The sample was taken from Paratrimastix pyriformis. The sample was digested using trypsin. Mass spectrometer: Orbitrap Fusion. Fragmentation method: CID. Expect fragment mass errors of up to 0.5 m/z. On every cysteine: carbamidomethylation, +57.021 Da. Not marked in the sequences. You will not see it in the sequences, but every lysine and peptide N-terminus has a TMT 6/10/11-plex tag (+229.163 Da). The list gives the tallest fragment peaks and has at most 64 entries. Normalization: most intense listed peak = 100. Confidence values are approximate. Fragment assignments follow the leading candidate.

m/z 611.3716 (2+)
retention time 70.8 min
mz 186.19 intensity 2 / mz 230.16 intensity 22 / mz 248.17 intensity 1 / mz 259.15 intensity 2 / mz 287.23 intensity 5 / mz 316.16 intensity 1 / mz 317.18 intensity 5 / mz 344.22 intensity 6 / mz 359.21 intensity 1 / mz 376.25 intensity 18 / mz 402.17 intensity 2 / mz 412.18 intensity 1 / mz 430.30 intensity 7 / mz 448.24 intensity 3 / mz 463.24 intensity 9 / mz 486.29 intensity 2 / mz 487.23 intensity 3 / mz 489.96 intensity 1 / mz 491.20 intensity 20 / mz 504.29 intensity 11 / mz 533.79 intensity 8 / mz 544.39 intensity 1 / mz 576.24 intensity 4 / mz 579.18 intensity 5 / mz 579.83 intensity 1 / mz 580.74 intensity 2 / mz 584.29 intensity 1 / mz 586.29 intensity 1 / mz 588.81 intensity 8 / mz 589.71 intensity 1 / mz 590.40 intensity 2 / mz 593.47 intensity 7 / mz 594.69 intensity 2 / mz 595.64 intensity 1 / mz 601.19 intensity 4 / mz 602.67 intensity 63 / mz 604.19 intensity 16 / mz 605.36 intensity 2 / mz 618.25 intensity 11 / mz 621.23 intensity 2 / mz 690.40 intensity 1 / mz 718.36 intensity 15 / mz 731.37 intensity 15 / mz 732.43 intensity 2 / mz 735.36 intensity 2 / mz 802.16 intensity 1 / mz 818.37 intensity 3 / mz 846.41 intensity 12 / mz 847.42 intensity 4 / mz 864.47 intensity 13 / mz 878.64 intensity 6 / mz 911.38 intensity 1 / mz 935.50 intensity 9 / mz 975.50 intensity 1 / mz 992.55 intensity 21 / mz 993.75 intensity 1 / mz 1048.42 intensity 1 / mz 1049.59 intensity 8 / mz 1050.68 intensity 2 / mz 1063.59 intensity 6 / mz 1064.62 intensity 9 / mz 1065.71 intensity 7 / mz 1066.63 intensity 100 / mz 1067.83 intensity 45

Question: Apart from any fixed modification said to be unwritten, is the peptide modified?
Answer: Modifications to report: none.

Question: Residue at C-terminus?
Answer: That is lysine (K).

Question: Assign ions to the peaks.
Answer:
y(1)	376.25
y(2)	504.29
y(3)	618.25
y(4)	731.37
y(6)	935.50
b(1)	287.23
b(2)	344.22
b(3)	491.20
b(4)	604.19
b(5)	718.36
b(6)	846.41
y(2)-H2O	486.29
y(2)-NH3	487.23
a(3)	463.24
a(4)	576.24
a(6)	818.37
precursor-H2O++	602.67
b(4) iso1	605.36
y(4) iso1	732.43
b(6) iso1	847.42

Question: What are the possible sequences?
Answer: GGFLNQK (0.99)

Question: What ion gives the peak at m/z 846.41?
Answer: m/z 846.41 is due to b(6), that is, the first 6 residues (GGFLNQ), charge 1+.

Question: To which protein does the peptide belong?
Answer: Highly reducing polyketide synthase sdnO (PAPYR_8743, A0ABQ8UFG9), residues 111 to 117.